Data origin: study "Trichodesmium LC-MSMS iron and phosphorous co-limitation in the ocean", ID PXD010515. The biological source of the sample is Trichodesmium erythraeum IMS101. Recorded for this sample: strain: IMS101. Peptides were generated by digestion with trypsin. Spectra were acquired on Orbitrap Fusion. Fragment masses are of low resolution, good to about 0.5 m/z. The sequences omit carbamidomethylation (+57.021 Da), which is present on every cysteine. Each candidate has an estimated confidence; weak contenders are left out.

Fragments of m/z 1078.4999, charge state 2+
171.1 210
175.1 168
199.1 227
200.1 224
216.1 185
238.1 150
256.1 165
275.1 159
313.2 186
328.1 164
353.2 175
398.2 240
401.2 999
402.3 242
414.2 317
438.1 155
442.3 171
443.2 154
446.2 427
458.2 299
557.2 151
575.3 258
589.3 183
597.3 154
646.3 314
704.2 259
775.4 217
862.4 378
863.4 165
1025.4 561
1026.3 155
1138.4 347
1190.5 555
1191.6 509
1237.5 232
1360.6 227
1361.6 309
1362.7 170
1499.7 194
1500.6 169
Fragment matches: 199.1 b2-17; 216.1 b2; 275.1 y3; 313.2 b3; 414.2 b4; 446.2 y5; 557.2 y6-18; 575.3 y6; 646.3 y7; 775.4 y8; 862.4 y9; 863.4 y9 M+1; 1025.4 y10; 1026.3 y10 M+1; 1138.4 y11; 1237.5 y12; 1499.7 y14; 1500.6 y14 M+1
Likeliest peptide: TNPTGWFDVLYSEAEGNAGK
Confidence: confident, 99%
Alternatives: none close
Mods: none
Calculated monoisotopic mass: 2154.9858 Da
Mass error: -0.3 ppm
Bonds covered: 13 of 19
Protein match: Methyltransferase type 12 (Tery_3813, Q10Y16)
Species: Trichodesmium erythraeum
Residues whose order the peaks leave open: T1-N2, G5-W6, F7-D8, G16-N17, A18-K20